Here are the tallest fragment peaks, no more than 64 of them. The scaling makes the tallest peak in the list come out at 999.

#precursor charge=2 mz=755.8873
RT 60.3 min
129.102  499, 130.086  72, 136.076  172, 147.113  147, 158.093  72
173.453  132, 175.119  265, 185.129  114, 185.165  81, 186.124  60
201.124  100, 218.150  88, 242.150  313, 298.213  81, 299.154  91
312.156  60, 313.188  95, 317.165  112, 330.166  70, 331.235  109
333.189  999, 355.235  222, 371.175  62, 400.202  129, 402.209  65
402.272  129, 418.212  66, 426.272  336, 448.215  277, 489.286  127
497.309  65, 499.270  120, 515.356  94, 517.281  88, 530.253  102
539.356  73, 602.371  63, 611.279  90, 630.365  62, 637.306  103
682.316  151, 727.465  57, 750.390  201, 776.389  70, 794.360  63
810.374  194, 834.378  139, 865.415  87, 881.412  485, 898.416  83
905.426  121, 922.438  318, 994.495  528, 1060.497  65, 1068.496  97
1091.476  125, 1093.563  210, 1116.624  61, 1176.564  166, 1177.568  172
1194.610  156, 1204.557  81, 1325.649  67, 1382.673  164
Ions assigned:
  175.119 y1 +R
  333.189 y3 +GT
  448.215 y4 +N[Deamidated]
  611.279 y5 +Y
  682.316 y6 +A
  810.374 y7 +Q
  881.412 y8 +A
  994.495 y9 +L
  1093.563 y10 +V
  1194.610 y11 +T
  1325.649 y12 +M
  1382.673 y13 +G
  186.124 b2 +KG
  317.165 b3 +M
  418.212 b4 +T
  517.281 b5 +V
  630.365 b6 +L
  158.093 y1-NH3
  299.154 b3-H2O
  400.202 b4-H2O
  499.270 b5-H2O
  489.286 a5
  602.371 a6
  185.129 int LA
  201.124 int TV
  313.188 int LAQ
  136.076 immonium Y
Proposed peptide: KGMTVLAQAYN[Deamidated]GTR
Reliability: firm, 99%
Lower-ranked matches: none close
Mods: deamidation on N11 | Chemical formula: C64H107N19O21S | Mass error: -0.6 ppm | Backbone bonds with an ion: 12 of 13 | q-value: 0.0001 | Organism: Fusobacterium nucleatum | Observed mass: 1509.760 Da | Stretches of unproven order: G12-T13

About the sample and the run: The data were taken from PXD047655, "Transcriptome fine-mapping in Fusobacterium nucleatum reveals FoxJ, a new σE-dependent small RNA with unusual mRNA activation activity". Sample species: Fusobacterium nucleatum subsp. nucleatum ATCC 23726. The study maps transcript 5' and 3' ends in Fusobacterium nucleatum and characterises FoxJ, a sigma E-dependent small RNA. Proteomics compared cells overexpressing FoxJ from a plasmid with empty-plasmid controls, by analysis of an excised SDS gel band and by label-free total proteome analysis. Recorded for this sample: strain: ATCC 23726; material: cells; genome: NZ_CP028109.1. Cleaved with trypsin. How were the spectra acquired? On Orbitrap Fusion, using HCD.